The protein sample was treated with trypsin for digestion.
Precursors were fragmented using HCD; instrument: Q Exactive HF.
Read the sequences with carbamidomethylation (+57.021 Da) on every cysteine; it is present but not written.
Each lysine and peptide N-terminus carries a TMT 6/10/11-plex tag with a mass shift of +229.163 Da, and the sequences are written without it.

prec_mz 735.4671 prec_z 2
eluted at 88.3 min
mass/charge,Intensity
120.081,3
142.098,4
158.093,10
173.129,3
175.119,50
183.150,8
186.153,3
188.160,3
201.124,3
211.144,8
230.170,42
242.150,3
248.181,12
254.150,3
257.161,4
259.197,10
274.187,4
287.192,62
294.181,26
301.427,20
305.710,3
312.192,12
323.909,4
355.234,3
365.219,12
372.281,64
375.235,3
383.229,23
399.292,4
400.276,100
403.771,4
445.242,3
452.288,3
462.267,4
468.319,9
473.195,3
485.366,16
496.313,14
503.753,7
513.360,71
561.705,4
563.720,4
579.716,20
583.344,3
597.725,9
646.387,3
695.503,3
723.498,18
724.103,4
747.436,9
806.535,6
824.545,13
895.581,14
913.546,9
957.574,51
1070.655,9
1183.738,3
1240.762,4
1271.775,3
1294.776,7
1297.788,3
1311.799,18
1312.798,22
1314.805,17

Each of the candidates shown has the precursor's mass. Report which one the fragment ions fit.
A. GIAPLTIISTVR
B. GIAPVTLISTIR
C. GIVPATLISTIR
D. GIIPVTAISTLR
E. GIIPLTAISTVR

Candidate E.

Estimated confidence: 99%
Peaks accounted for: 175.12 [y1+] | 274.19 [y2+] | 375.24 [y3+] | 462.27 [y4+] | 646.39 [y6+] | 747.44 [y7+] | 957.57 [y9+] | 1070.66 [y10+] | 1183.74 [y11+] | 287.19 [b1+] | 400.28 [b2+] | 513.36 [b3+] | 723.50 [b5+] | 824.55 [b6+] | 895.58 [b7+] | 158.09 [y1-NH3+] | 257.16 [y2-NH3+] | 445.24 [y4-NH3+] | 365.22 [y7-H2O++] | 806.54 [b6-H2O+] | 259.20 [a1+] | 372.28 [a2+] | 485.37 [a3+] | 695.50 [a5+] | 173.13 [int. IS-CO] | 183.15 [int. IP-CO] | 201.12 [int. IS] | 211.14 [int. IP] | 294.18 [int. PLT-H2O] | 312.19 [int. PLT] | 383.23 [int. PLTA] | 496.31 [int. PLTAI] | 583.34 [int. PLTAIS] | 230.17 [cleaved tag]